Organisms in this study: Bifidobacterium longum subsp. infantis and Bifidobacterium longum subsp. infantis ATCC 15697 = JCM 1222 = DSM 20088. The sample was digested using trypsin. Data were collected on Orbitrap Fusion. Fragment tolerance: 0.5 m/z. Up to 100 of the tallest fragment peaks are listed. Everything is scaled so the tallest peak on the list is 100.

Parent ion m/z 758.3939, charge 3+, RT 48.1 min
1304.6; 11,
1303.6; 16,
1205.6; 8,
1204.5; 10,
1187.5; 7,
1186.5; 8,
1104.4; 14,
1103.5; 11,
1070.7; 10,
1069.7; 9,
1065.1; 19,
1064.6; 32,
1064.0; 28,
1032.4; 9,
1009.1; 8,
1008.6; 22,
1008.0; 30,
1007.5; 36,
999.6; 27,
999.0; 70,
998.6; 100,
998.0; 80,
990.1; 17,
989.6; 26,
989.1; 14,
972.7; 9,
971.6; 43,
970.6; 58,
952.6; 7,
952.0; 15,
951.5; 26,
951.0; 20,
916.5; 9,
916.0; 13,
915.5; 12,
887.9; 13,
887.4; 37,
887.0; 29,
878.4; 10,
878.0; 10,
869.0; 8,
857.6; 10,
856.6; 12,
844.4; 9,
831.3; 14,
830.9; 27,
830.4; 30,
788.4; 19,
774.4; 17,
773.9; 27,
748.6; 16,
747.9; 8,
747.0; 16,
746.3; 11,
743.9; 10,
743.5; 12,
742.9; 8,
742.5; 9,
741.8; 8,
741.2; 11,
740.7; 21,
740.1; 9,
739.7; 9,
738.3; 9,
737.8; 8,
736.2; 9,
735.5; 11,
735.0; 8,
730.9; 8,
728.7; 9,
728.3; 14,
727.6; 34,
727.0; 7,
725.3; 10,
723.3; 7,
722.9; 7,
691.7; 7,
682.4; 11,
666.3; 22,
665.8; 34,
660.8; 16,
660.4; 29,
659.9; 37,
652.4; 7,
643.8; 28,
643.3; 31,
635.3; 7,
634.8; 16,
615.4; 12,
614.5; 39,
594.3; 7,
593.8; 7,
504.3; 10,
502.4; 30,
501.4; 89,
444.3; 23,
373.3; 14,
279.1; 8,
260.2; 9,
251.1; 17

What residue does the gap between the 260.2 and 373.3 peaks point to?
Subtraction gives 113.1, which matches the residue mass of leucine or isoleucine (L/I) (113.1).

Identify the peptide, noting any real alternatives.
DYPGQNIDEATVNELLGALLK
How sure: firm, 99%

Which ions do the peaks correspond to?
* 260.2 = y2
* 373.3 = y3
* 444.3 = y4
* 501.4 = y5
* 614.5 = y6
* 727.6 = y7
* 856.6 = y8
* 970.6 = y9
* 1069.7 = y10
* 743.5 = y14++
* 998.0 = y19++
* 279.1 = b2
* 788.4 = b7
* 1032.4 = b9
* 1103.5 = b10
* 1204.5 = b11
* 1303.6 = b12
* 652.4 = b12++
* 773.9 = b14++
* 830.4 = b15++
* 887.4 = b16++
* 915.5 = b17++
* 951.0 = b18++
* 1007.5 = b19++
* 1064.0 = b20++
* 593.8 = b11-H2O++
* 643.3 = b12-H2O++
* 502.4 = y5 isotope
* 615.4 = y6 isotope
* 971.6 = y9 isotope
* 1205.6 = b11 isotope
* 1304.6 = b12 isotope

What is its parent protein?
pyridoxal kinase (Blon_1697, B7GSU3, Bifidobacterium longum), residues 162 to 182.

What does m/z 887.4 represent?
m/z 887.4 is identified as b16++, representing the first 16 residues (DYPGQNIDEATVNELL), charge 2+.